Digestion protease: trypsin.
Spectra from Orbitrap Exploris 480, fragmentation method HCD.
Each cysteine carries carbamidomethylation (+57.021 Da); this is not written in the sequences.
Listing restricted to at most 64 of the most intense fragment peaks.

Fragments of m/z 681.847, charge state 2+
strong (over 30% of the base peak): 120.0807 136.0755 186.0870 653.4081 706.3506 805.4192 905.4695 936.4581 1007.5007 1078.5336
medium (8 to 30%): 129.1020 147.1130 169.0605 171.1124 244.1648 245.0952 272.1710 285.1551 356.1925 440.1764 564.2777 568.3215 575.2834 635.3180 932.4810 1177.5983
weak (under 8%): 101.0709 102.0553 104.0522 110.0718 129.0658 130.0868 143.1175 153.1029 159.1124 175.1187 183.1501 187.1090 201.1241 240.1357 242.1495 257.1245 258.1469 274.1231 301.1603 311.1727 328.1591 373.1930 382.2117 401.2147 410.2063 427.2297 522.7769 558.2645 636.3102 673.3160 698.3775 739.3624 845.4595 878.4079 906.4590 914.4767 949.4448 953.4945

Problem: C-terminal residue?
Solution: Arginine, symbol R.

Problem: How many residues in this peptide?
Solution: 13 residues in total.

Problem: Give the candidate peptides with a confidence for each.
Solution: GQVAAMVAAYEPR (99%)

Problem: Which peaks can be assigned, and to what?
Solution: Imm-Q at 101.07, Imm-E at 102.06, Imm-M at 104.05, Imm-Y at 136.08, int(VA-CO) at 143.12, b(2)-NH3 at 169.06, int(VA) at 171.11, y(1) at 175.12, b(2) at 186.09, int(VAA) at 242.15, y(2) at 272.17, int(AAM) at 274.12, b(3) at 285.16, b(4) at 356.19, int(VAAM) at 373.19, y(3) at 401.21, b(5)-NH3 at 410.21, b(5) at 427.23, b(6) at 558.26, y(4) at 564.28, y(5) at 635.32, y(6) at 706.35, y(7) at 805.42, y(8) at 936.46, y(9) at 1007.50, y(10) at 1078.53, y(11) at 1177.60
Likely also present: KALQEQFSYANEM[Oxidation]MIPK (3+, m/z 682.00): y(1) at 147.11, y(2) at 244.16, b(6) at 698.38, y(7) at 878.41, b(8) at 932.48, y(8) at 949.44